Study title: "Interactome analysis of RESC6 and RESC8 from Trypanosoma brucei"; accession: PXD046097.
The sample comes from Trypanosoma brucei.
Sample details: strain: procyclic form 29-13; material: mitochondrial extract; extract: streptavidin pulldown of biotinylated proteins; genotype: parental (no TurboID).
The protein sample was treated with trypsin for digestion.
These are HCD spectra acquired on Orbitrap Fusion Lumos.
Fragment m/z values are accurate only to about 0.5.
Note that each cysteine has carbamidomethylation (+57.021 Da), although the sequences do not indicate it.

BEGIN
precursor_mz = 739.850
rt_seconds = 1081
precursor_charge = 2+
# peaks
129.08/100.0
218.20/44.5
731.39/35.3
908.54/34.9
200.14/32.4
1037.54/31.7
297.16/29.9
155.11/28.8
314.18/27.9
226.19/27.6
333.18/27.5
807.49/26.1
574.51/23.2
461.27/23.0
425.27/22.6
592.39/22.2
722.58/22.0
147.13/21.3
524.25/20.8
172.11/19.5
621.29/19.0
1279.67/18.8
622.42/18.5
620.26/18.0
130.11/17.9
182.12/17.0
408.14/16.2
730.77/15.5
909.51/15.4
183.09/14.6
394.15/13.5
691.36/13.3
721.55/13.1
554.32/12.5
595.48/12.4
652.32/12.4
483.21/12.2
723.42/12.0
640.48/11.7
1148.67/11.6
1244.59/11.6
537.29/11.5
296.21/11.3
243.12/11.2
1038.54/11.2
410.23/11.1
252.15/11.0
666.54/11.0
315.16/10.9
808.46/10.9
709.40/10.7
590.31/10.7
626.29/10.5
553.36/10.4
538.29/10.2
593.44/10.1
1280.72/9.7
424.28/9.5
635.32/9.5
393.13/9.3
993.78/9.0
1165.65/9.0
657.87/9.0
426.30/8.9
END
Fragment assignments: 147.13 is y1; 218.20 is y2; 333.18 is y3; 461.27 is y4; 592.39 is y5; 807.49 is y7; 908.54 is y8; 1037.54 is y9; 1165.65 is y10; 1279.67 is y11; 640.48 is y11^2; 200.14 is b2; 314.18 is b3; 129.08 is y1-18; 182.12 is b2-18; 296.21 is b3-18; 297.16 is b3-17; 424.28 is b4-18; 425.27 is b4-17; 553.36 is b5-18; 554.32 is b5-17; 1244.59 is b11-17; 172.11 is a2; 730.77 is prec-18^2; 426.30 is b4-17 13C; 593.44 is y5 13C; 808.46 is y7 13C; 909.51 is y8 13C; 1038.54 is y9 13C; 1280.72 is y11 13C
Top hit: QANQETSQMKDAK
Estimated confidence: 99%
Mods: none
Formula: C58H99N19O24S
Backbone bonds with an ion: 10 of 12